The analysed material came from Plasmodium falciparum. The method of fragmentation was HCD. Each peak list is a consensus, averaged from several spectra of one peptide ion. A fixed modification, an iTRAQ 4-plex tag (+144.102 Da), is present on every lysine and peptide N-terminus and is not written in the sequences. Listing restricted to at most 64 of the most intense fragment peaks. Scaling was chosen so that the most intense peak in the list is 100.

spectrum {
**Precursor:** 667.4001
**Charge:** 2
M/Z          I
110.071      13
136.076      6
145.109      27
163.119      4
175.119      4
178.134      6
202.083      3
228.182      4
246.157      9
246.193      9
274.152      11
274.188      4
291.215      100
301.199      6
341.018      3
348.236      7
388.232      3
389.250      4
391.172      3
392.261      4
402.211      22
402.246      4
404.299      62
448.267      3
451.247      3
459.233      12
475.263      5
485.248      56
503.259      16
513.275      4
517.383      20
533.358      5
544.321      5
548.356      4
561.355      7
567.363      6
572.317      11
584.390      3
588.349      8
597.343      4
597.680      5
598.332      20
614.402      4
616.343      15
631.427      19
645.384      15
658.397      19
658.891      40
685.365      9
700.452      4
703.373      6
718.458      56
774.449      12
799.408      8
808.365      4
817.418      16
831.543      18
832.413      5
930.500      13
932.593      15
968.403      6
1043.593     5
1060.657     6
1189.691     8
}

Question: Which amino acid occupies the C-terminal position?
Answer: Residue: lysine (K).

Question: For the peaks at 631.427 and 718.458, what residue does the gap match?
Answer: The match is serine (S): gap 87.031, residue mass 87.032.

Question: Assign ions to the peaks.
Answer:
  145.109 intact tag
  202.083 internal SN
  246.157 a1
  274.152 b1
  274.188 y1-NH3
  291.215 y1
  402.211 b2
  404.299 y2
  475.263 a3
  485.248 b3-H2O
  503.259 b3
  517.383 y3
  588.349 a4
  598.332 b4-H2O
  614.402 y4-NH3
  616.343 b4
  631.427 y4
  658.397 precursor-H2O(2+)
  658.891 precursor-NH3(2+)
  685.365 b5-H2O
  700.452 y5-H2O
  703.373 b5
  718.458 y5
  799.408 b6-H2O
  817.418 b6
  831.543 y6
  930.500 b7
  932.593 y7
  1043.593 b8
  1060.657 y8

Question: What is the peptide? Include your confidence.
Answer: EQTISNLLK
P(correct): 99%

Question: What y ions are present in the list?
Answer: y1, y2, y3, y4, y5, y6, y7 and y8.

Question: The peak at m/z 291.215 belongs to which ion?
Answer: It is y1 at m/z 291.215: the last residue (K), charge 1+.